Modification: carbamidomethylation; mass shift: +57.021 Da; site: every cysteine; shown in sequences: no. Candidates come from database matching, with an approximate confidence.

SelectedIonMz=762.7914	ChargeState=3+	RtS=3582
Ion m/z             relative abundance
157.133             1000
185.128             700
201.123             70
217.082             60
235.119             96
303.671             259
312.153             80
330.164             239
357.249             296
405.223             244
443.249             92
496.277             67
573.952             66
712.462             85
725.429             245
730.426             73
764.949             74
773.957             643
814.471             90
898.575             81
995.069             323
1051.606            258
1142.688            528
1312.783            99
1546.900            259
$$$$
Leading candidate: AILSEILPHGLPFSVLNKPLK
Posterior probability: 90%
Mods: none | Calculated mass: 2285.3511 Da | Explained intensity: 92% | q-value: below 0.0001 | Stretches of unproven order: A1-I2, S4-L7, G10-L11, P12-F13, S14-V15, L16-K18, P19-K21
Peak labels: 157.133 = a2, 185.128 = b2, 773.957 = y14^2+, 1142.688 = y10, 995.069 = y18^2+, 357.249 = y3, 1546.900 = y14, 1051.606 = y19^2+, 725.429 = y13^2+, 405.223 = int(LPHG), 330.164 = int(LSE), 1312.783 = y12, 235.119 = int(PH), 443.249 = int(ILSE), 712.462 = y6, 898.575 = y8, 312.153 = int(LSE-H2O), 764.949 = y14-H2O^2+, 201.123 = int(LS), 496.277 = b5-H2O, 217.082 = int(SE)

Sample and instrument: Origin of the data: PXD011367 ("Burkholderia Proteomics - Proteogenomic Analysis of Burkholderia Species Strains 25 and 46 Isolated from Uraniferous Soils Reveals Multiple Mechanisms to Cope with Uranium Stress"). The sample is from Burkholderia sp. H5.7(2011). Recorded for this sample: strain: SRS-46; genome: SAMN08567954; material: cells; treatment: uranyl nitrate; dose: 1000 µM uranium; time: 1 day; medium: 4 M medium with 0.04% yeast extract. The peptides result from digestion with trypsin. Measurements were performed with Q Exactive as the instrument.